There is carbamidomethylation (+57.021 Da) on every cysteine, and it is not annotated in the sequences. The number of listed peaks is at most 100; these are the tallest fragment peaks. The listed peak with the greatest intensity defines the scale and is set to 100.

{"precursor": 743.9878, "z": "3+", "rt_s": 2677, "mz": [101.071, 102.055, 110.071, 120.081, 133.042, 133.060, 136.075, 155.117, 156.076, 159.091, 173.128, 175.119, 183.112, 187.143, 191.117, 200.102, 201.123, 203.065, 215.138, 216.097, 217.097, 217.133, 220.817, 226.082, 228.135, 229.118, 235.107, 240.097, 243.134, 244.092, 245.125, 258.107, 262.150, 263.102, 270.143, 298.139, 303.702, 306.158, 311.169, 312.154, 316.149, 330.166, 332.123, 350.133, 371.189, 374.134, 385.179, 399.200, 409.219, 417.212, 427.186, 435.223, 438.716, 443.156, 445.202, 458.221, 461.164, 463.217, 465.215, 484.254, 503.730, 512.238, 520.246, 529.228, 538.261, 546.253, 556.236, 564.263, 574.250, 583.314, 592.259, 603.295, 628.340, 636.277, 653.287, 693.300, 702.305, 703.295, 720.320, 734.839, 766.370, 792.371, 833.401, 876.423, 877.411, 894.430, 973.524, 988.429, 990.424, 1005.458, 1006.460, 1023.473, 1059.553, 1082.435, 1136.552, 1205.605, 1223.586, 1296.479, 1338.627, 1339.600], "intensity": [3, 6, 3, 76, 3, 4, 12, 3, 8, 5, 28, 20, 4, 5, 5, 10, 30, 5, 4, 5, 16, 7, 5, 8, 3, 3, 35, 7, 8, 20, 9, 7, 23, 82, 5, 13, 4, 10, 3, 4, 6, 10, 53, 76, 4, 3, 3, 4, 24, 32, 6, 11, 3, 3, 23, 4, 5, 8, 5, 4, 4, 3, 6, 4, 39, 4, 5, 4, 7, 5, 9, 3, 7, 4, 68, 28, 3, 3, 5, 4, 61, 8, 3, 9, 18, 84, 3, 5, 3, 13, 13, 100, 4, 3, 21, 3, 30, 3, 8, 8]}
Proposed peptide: ENIPFYGIDCNDVGTNDMR
Reliability: 90%
Modifications: only the fixed ones
Theoretical neutral mass: 2228.9467 Da
Precursor mass error: -2.3 ppm
Share of listed intensity explained: 16%
Bonds covered: 7 of 18
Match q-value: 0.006
Fragment assignments:
m/z 102.06: a1
m/z 120.08: immonium F
m/z 133.04: immonium C(cam)
m/z 136.08: immonium Y
m/z 175.12: y1
m/z 216.10: a2
m/z 226.08: b2-H2O
m/z 244.09: b2
m/z 306.16: y2
m/z 445.20: y8-H2O(2+)
m/z 636.28: y5
m/z 693.30: y6
m/z 792.37: y7
m/z 1296.48: y11
Probably co-isolated: FDSLEQLDEFSR [z=2] - y2 262.15, b2 263.10, b3 350.13, y3 409.22, b4 463.22, y4 538.26, b5 592.26, y5 653.29, b6 720.32, y6 766.37, b7 833.40, y7 894.43, y8 1023.47, y9 1136.55, y10 1223.59

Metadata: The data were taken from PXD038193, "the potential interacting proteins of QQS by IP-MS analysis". The specimen is from Arabidopsis thaliana. Sample conditions: material: anthers; time: flower stage 12-15; genotype: wild type; extract: anti-FLAG immunoprecipitation. For digestion, trypsin was used. Mass spectrometer: LTQ. Fragmentation method: HCD.